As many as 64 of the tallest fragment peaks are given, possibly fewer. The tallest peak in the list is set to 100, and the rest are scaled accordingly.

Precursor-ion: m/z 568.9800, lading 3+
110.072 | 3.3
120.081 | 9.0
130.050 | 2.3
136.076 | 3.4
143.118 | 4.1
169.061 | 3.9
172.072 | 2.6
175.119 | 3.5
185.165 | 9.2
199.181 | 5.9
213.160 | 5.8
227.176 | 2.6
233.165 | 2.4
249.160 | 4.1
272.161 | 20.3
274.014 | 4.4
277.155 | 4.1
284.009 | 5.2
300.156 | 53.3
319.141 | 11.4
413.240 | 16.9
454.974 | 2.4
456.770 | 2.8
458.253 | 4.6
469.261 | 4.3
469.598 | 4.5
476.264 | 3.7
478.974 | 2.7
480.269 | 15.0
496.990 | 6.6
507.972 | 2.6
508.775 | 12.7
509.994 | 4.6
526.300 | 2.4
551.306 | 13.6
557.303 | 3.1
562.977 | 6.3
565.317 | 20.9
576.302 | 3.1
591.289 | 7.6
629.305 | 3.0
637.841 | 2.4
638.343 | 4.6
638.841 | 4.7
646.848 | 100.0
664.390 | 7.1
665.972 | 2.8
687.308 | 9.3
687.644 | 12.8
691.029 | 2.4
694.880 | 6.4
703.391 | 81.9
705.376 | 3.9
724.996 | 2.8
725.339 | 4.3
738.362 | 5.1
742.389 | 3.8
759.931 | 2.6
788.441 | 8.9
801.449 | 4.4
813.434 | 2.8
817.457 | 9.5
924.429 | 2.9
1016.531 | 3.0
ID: (ac)-SGLIYLTNHIAPHAR
Estimated probability: 99%
Precursor mass error: +4.4 ppm | Matched intensity: 71% | Backbone bonds with an ion: 12 of 14 | Taxon: Homo sapiens | Neutral mass: 1703.918 Da | Residues the ladder does not order: P12-A14
Annotated peaks: 110.072 [Imm-H], 130.050 [b1], 136.076 [Imm-Y], 169.061 [b2-18], 175.119 [y1], 199.181 [int LI-28], 227.176 [int LI], 249.160 [int IY-28], 272.161 [a3], 277.155 [int IY], 300.156 [b3], 413.240 [b4], 458.253 [y8(2+)], 469.261 [y12(3+)], 469.598 [y12(3+)+i], 480.269 [y4], 508.775 [y9(2+)], 551.306 [y5], 562.977 [precursor-18(3+)], 565.317 [y10(2+)], 576.302 [b5], 637.841 [y11-18(2+)], 646.848 [y11(2+)], 664.390 [y6], 694.880 [y12-17(2+)], 703.391 [y12(2+)], 759.931 [y13(2+)], 788.441 [y14(2+)], 801.449 [y7]

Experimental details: The biological material was derived from Homo sapiens. Protein cleavage by trypsin. Precursors were fragmented using HCD.